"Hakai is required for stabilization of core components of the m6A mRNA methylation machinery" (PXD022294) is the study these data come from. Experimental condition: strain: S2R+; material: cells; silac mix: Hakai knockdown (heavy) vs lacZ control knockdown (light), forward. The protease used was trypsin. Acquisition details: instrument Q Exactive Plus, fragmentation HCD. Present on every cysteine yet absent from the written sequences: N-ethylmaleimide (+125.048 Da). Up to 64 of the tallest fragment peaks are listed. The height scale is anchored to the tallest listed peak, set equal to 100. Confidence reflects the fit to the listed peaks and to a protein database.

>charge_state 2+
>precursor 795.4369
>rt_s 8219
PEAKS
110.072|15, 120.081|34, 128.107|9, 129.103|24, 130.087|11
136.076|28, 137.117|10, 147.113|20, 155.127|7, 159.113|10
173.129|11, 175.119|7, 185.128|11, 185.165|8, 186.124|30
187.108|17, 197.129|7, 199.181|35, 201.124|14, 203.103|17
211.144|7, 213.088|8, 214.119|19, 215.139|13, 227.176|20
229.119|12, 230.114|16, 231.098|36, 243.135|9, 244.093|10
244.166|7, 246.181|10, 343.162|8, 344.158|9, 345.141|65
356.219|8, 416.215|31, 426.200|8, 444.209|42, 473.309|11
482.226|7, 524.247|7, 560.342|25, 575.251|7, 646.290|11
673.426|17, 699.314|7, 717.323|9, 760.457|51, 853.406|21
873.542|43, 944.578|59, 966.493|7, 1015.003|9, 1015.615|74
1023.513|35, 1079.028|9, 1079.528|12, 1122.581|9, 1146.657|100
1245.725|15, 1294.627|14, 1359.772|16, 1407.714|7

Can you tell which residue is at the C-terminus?
The residue is lysine (K).

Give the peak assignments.
147.113 -> y1 +K, 246.181 -> y2 +V, 473.309 -> y4 +NI, 560.342 -> y5 +S, 673.426 -> y6 +I, 760.457 -> y7 +S, 873.542 -> y8 +L, 944.578 -> y9 +A, 1015.615 -> y10 +A, 1146.657 -> y11 +M, 1245.725 -> y12 +V, 1359.772 -> y13 +N, 231.098 -> b2 +TQ(+0.98), 345.141 -> b3 +N, 444.209 -> b4 +V, 575.251 -> b5 +M, 646.290 -> b6 +A, 717.323 -> b7 +A, 129.103 -> y1-H2O, 130.087 -> y1-NH3, 213.088 -> b2-H2O, 426.200 -> b4-H2O, 699.314 -> b7-H2O, 203.103 -> a2, 416.215 -> a4, 173.129 -> internal-LS-CO, 185.128 -> internal-AL, 186.124 -> internal-NV-CO, 201.124 -> internal-LS, 214.119 -> internal-NV, 244.093 -> internal-Q(+0.98)N, 343.162 -> internal-Q(+0.98)NV

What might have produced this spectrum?
TQ(+0.98)NVMAALSISNIVK (confident)

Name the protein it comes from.
T-complex protein 1 subunit alpha (CCT1, P12613), residues 22 to 36.

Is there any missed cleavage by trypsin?
Missed sites: 0.